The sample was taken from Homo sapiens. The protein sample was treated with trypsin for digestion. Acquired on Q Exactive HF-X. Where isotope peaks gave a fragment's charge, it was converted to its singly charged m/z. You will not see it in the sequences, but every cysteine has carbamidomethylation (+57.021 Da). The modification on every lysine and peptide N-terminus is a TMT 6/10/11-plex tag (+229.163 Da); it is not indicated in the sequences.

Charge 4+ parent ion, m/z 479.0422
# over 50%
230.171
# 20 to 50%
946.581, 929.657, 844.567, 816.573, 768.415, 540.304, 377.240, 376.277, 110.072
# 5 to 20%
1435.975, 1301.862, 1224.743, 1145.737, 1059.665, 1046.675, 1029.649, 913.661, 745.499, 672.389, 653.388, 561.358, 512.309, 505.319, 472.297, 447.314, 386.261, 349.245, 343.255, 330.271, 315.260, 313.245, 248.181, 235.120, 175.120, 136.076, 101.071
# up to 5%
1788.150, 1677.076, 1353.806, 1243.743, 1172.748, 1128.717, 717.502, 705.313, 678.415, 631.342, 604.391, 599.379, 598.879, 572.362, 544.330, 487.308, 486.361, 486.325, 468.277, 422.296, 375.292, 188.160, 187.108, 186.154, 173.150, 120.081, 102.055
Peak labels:
mz,ion
230.171,intact tag
376.277,y(1)
540.304,b(2)
768.415,b(4)
377.240,b(1)
447.314,y(2)
1224.743,b(6)
136.076,Imm-Y
561.358,y(3)
512.309,a(2)
653.388,b(3)
349.245,a(1)
1029.649,y(5)-NH3
1046.675,y(5)
1145.737,y(6)
101.071,Imm-Q
672.389,y(4)-NH3
572.362,internal DVK
120.081,Imm-F
544.330,y(3)-NH3
1243.743,y(7)-NH3
1128.717,y(6)-NH3
Possible sequences:
  FYLDVKQNAK (confidence 0.99)
Explained intensity: 49%
Cleavages seen: 9 of 9
Neutral mass: 1912.140 Da